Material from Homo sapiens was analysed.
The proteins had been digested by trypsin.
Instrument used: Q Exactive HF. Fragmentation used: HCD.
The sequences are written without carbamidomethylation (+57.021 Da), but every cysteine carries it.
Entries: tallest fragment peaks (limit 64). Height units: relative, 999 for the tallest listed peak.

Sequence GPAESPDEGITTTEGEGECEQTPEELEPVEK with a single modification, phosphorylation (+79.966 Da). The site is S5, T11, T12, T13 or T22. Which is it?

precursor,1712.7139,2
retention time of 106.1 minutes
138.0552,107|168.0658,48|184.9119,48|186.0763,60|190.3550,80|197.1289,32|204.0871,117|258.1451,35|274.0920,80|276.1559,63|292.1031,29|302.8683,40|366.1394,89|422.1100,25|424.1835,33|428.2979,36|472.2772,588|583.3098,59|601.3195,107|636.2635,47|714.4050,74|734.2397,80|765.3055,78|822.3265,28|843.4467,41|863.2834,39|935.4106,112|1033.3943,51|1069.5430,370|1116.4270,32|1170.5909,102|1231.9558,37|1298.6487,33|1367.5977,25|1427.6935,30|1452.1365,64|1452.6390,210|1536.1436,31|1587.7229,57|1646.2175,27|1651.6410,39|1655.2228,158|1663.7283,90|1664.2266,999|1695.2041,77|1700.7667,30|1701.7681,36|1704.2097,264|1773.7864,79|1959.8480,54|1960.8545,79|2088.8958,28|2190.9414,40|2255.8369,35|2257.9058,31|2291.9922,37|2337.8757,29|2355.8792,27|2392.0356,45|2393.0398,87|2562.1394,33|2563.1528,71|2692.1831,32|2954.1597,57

The evidence from b7 at 734.2397, b10 at 1033.3943 and y26(2+) at 1452.1365 fits S5 and not T11. The observation of b7 at 734.2397, b10 at 1033.3943 and y26(2+) at 1452.1365 is consistent with S5 and inconsistent with T12. Modification at S5 explains b7 at 734.2397, b10 at 1033.3943 and y26(2+) at 1452.1365; modification at T13 does not. Site assignment: S5 (GPAES(ph)PDEGITTTEGEGECEQTPEELEPVEK).

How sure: firm, 99%
Peaks accounted for: y2 +EK 276.1559, y4 +PV 472.2772, y5 +E 601.3195, y6 +L 714.4050, y7 +E 843.4467, y9 +PE 1069.5430, y10 +T 1170.5909, y11 +Q 1298.6487, y12 +E 1427.6935, y13 +C 1587.7229, y15 +GE 1773.7864, y17 +GE 1959.8480, y18 +E 2088.8958, y21 +TTT 2392.0356, y23 +GI 2562.1394, y26(2+) +PDE 1452.1365, b7 734.2397, b8 +E 863.2834, b10 +GI 1033.3943, b16 1651.6410, b22 2355.8792, y2-18 258.1451, y5-18 583.3098, b5-98 424.1835, b7-98 636.2635, b8-98 765.3055, b9-98 822.3265, b10-98 935.4106, b11-18 1116.4270, b14-98 1367.5977, b22-98 2257.9058, b22-18 2337.8757, precursor-98(2+) 1663.7283, precursor-17(2+) 1704.2097, internal PV 197.1289, y26(2+) M+1 1452.6390, y17 M+1 1960.8545, y21 M+1 2393.0398, y23 M+1 2563.1528